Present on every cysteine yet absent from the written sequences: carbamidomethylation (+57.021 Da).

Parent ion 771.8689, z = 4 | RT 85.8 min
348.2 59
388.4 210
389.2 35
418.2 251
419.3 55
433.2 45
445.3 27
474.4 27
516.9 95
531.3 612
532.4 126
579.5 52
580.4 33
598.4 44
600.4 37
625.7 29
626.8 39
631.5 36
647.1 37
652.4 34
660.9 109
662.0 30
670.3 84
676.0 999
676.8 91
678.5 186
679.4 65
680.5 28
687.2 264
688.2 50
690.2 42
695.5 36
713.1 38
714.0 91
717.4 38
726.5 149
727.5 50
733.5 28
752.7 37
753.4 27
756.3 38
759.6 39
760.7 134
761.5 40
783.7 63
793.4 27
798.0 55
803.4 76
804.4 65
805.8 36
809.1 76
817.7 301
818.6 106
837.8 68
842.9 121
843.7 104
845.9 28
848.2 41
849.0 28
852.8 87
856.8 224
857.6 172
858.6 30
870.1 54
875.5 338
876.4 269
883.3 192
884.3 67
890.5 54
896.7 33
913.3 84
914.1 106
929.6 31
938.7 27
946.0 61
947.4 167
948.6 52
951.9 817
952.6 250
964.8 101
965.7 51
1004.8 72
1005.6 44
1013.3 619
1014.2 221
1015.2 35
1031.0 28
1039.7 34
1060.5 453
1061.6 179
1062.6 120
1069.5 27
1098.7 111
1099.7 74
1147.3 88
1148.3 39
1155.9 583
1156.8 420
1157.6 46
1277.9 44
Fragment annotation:
348.2,b3
388.4,y6 2+
418.2,y3
419.3,y3 isotope
531.3,y4
532.4,y4 isotope
660.9,b12 2+
676.0,y16 3+
678.5,y5
679.4,y5 isotope
690.2,b7
726.5,b13 2+
760.7,y12 2+
817.7,y13 2+
856.8,b15 2+ or y21 3+
875.5,y22 3+
883.3,y14 2+
913.3,y23 3+
947.4,b9
948.6,b9 isotope
951.9,y24 3+
964.8,y15 2+ or b25-H2O 3+
1013.3,y16 2+
1060.5,b10
1061.6,b10 isotope
1069.5,y17 2+
1098.7,b19 2+
1155.9,b20 2+
Best match: TMDIGGDKELPYMNFPKEENPFLGWR
Probability correct: 0.99
Modifications: none; Theoretical neutral mass: 3083.4521 Da; Precursor error: -1.8 ppm; Backbone bonds with an ion: 14 of 25; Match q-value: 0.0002; Precursor neutral mass: 3083.446 Da

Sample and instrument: The proteins were cleaved with trypsin. Which instrument and fragmentation? LTQ Orbitrap Elite and CID. Fragment tolerance: 0.5 m/z.